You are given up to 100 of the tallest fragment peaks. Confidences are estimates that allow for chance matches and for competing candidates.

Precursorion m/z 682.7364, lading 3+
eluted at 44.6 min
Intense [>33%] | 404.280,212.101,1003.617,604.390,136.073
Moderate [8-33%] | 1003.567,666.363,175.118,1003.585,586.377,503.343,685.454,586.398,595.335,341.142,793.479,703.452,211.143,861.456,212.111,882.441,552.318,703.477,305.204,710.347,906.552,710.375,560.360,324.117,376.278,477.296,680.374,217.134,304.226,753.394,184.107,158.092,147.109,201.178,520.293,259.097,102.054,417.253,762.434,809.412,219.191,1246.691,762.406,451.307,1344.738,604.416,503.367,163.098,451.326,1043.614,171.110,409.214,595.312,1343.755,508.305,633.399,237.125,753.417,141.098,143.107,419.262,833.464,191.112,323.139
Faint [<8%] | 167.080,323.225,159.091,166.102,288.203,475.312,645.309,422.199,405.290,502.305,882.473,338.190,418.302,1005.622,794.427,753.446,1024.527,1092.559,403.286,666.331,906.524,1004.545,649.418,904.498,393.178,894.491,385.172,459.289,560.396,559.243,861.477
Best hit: [iTRAQ8plex]-VVTVPNEPLLQLTYR, probability 0.99
Modified residues: an iTRAQ 8-plex tag on the N-terminus | Chemical formula: C87[13C]7H156N23[15N]O26 | Error: +2.2 ppm | Backbone bonds with an ion: 11 of 14 | Species: Arachis hypogaea | Observed mass: 2045.187 Da
Annotation:
136.073 → immonium Y
158.092 → y(1)-NH3+
175.118 → y(1)+
338.190 → y(2)+
404.280 → b(1)+
422.199 → y(3)-NH3+
502.305 → y(8)++
503.343 → b(2)+
552.318 → y(4)+
586.377 → b(3)-H2O+
604.390 → b(3)+
680.374 → y(5)+
685.454 → b(4)-H2O+
703.477 → b(4)+
906.552 → y(7)+
1003.585 → y(8)+
1043.614 → b(7)+
1246.691 → y(10)+
1343.755 → y(11)+

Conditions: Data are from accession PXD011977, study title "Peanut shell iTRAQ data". The sample analysed here came from Arachis hypogaea. Sample conditions: run type: fraction series; material: shell; extract: high-pH reversed-phase peptide fraction; itraq channels: mixed treatment conditions. Protease for the digest: trypsin. MS used: TripleTOF 5600.